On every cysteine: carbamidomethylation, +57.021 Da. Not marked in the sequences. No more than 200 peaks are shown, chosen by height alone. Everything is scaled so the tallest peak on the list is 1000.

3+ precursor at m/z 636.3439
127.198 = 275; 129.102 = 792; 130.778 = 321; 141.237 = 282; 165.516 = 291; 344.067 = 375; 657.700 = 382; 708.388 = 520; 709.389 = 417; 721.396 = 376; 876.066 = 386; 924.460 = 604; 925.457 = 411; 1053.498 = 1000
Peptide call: KVVKWNVEDTFSWLR
P(correct): 60%
Not ruled out: none of these 40%
Neutral mass: 1906.010 Da
Fragment annotation:
708.39 → y5
709.39 → y5 isotope
924.46 → y7
925.46 → y7 isotope
1053.50 → y8

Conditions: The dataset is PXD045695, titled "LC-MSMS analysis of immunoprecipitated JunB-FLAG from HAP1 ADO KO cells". The analysed material came from Homo sapiens. The study asks whether N-terminal cysteine proteins are acetylated by NatA or oxidised by the oxygen-sensing enzyme ADO. Here, FLAG-tagged JunB was immunoprecipitated from ADO knockout HAP1 cells treated with control siRNA or siRNA against NAA10 or NAA20, with two biological replicates each. The JunB N-terminal acetylation status was then determined by LC-MS/MS. Sample conditions: strain: HAP1; material: cells; genotype: ADO knockout, transfected with JUNB-FLAG plasmid; health: chronic myelogenous leukemia derived cell line; treatment: non-targeting control siRNA; dose: 25 nM siRNA; medium: IMDM; extract: JUNB-FLAG immunoprecipitation (Flag-Trap), Arg-C digest. Instrument: Orbitrap Eclipse (fragmentation by HCD).